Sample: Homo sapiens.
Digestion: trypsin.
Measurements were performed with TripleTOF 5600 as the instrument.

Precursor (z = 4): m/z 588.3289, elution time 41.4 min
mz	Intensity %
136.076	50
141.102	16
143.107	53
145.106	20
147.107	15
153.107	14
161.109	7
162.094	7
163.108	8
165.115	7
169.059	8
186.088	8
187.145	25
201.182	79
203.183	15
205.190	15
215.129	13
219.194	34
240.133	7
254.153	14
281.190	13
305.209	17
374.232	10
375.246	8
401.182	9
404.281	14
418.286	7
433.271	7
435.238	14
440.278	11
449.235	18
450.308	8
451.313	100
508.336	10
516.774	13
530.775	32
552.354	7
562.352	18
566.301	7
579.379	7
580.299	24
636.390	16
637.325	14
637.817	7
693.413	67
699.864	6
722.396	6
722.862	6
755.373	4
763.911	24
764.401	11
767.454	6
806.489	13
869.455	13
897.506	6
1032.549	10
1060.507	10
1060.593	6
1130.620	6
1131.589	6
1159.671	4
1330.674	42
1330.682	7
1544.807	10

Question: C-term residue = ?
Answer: K (lysine).

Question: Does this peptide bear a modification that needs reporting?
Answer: Yes, record an iTRAQ 8-plex tag on the N-terminus and an iTRAQ 8-plex tag on K16.

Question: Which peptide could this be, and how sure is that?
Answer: (itraq8)-DRSSFYVNGLTLGGQK(itraq8) (confidence 0.99)

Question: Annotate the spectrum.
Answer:
136.076 imm Y
305.209 tag ion
449.235 b5++
451.313 y1
530.775 b6++
562.352 y2-NH3
579.379 y2
580.299 b7++
636.390 y3
637.325 b8++
693.413 y4
763.911 b11-H2O++
764.401 b11-NH3++
806.489 y5
1060.507 b6
1330.674 b9
1544.807 b11

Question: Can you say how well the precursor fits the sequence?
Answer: Referenced to the computed m/z of 588.3298, the error is -1.6 ppm.